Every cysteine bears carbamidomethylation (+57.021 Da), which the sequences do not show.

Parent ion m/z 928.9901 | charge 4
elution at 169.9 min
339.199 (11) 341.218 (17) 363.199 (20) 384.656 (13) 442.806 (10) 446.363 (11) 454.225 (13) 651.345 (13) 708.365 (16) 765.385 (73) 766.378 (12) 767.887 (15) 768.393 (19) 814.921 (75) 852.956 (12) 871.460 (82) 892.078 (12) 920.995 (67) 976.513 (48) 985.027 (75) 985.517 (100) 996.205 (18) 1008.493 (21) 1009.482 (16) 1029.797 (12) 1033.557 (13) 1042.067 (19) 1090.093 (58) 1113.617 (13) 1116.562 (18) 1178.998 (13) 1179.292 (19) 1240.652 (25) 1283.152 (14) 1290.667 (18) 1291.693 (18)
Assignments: -
Rank 1: unidentified

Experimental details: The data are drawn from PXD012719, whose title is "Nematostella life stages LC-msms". Source organism: Nematostella vectensis. Digestion of the proteins employed trypsin. These are HCD spectra acquired on Q Exactive.